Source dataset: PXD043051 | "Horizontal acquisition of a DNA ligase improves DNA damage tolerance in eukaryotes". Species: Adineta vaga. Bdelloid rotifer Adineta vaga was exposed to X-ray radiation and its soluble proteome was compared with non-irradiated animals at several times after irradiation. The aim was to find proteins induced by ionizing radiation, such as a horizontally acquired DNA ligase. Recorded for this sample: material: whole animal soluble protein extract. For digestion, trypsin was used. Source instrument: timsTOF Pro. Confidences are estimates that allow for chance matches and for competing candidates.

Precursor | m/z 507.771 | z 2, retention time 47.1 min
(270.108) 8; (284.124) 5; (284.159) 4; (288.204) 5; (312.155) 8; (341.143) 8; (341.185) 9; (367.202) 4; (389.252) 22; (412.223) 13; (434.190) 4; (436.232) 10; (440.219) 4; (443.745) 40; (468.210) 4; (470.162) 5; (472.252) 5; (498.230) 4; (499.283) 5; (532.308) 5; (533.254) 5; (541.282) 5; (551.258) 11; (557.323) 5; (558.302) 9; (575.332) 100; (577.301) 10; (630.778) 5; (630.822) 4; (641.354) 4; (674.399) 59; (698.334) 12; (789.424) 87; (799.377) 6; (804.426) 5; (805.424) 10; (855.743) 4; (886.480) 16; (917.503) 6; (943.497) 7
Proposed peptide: AGPDVWTLR
Certainty: 99%
Other possibilities: -
Calculated mass: 1013.5294 Da
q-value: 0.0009
Observed mass: 1013.527 Da
Order not shown by the fragments: L8-R9
Annotation:
(270.108) 8 int GPD; (284.124) 5 unknown; (284.159) 4 unknown; (288.204) 5 y2; (312.155) 8 int PDV; (341.143) 8 b4; (341.185) 9 unknown; (367.202) 4 unknown; (389.252) 22 y3; (412.223) 13 a5; (434.190) 4 unknown; (436.232) 10 unknown; (440.219) 4 b5; (443.745) 40 y7²⁺; (468.210) 4 unknown; (470.162) 5 unknown; (472.252) 5 y8²⁺; (498.230) 4 unknown; (499.283) 5 unknown; (532.308) 5 unknown; (533.254) 5 unknown; (541.282) 5 unknown; (551.258) 11 unknown; (557.323) 5 y4-H2O; (558.302) 9 y4-NH3; (575.332) 100 y4; (577.301) 10 unknown; (630.778) 5 unknown; (630.822) 4 unknown; (641.354) 4 unknown; (674.399) 59 y5; (698.334) 12 unknown; (789.424) 87 y6; (799.377) 6 unknown; (804.426) 5 unknown; (805.424) 10 unknown; (855.743) 4 unknown; (886.480) 16 y7; (917.503) 6 unknown; (943.497) 7 y8